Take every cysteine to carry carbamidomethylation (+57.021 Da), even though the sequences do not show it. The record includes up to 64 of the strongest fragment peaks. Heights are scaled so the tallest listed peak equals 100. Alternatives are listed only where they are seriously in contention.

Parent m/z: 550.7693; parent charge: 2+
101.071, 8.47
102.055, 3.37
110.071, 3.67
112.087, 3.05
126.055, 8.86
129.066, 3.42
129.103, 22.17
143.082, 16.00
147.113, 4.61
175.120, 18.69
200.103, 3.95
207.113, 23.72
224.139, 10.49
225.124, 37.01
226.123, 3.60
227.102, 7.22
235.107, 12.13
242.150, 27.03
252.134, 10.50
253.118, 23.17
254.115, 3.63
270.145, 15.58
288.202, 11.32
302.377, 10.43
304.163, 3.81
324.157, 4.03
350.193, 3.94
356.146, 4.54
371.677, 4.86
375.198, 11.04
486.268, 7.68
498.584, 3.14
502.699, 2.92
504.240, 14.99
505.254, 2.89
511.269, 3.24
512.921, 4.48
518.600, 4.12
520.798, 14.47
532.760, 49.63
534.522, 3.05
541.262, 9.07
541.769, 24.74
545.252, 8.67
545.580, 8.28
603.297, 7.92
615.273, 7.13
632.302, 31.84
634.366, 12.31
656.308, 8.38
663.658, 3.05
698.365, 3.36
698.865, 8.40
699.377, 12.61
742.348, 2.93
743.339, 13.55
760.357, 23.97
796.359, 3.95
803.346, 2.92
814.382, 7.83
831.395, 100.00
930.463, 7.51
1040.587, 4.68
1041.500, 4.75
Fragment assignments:
y7 831.395
y5 632.302
a2 242.150
precursor-H2O^2 541.769
y6 760.357
b2-NH3 253.118
y1 175.120
a1 143.082
b2 270.145
y4 504.240
y6-NH3 743.339
y3 375.198
b2-H2O 252.134
imm Q 101.071
y8 930.463
y5-NH3 615.273
y6-H2O^2 371.677
b3-NH3 324.157
AQ internal 200.103
y2 304.163
imm E 102.055
imm R-NH3 112.087
y6-H2O 742.348
Top hit: [Acetyl]-QVAQQEAER
Conf.: confident, 99%
Modifications: acetylation on the N-terminus | Precursor mass error: -1.6 ppm | Intensity explained: 51% | Source protein: Prohibitin 1 (PHB1, P35232) | Position in protein: 187-195 | Taxon: Homo sapiens | Precursor neutral mass: 1099.524 Da

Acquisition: Taxon: Homo sapiens. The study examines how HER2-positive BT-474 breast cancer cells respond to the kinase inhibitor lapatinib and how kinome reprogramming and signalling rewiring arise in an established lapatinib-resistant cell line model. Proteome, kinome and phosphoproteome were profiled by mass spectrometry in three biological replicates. Sample details: material: cultured breast cancer cells. Peptides were generated by digestion with trypsin. Acquired with HCD fragmentation.